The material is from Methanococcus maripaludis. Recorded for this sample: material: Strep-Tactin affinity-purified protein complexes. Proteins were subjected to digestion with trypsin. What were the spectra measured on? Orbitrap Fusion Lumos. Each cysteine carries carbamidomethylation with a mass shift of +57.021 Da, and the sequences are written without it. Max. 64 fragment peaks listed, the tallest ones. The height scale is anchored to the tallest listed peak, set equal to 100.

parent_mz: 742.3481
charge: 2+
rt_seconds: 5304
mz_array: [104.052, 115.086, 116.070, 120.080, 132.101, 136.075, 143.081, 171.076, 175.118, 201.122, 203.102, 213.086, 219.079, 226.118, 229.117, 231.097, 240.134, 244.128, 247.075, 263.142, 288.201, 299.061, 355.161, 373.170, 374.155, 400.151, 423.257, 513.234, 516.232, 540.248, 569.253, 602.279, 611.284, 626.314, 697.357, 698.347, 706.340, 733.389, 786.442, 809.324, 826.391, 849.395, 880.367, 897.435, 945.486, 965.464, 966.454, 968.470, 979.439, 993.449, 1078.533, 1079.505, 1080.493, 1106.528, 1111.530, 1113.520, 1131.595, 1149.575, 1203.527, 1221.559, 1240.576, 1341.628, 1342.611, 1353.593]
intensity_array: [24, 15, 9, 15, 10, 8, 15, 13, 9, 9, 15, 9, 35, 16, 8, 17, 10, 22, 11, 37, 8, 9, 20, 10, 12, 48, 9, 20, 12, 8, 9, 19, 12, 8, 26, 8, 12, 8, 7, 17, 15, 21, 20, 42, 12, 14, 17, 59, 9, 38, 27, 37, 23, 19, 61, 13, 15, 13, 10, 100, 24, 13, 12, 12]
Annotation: 132.101 -> y1 +L | 263.142 -> y2 +M | 1111.530 -> y10 | 1240.576 -> y11 +E | 1341.628 -> y12 +T | 143.081 -> b2 +AA | 244.128 -> b3 +T | 373.170 -> b4 +E | 979.439 -> b10 | 1221.559 -> b12 +IE | 226.118 -> b3-H2O | 355.161 -> b4-H2O | 115.086 -> a2 | 104.052 -> imm. M
Sequence: AATEEAAEALIEML plus a sodium ion in place of a proton (+21.982 Da), site not determined, toss-up